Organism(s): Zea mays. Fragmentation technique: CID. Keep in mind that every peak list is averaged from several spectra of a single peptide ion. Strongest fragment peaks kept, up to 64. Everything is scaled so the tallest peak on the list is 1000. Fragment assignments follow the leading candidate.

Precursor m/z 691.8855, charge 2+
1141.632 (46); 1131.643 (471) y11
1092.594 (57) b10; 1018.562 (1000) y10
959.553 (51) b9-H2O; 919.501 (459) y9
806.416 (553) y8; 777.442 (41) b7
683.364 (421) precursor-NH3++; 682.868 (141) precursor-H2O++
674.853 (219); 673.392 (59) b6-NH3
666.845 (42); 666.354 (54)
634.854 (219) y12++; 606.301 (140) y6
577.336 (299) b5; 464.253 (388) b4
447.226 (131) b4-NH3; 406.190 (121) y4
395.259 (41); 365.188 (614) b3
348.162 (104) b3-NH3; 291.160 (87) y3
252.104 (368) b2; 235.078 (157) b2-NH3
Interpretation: NHIVIISSLDSGK
Confidence in the match: 99%
Modified residues: none; Elemental formula: C60H103N17O20; Calculated mass: 1381.7565 Da; Bond coverage: 8 of 12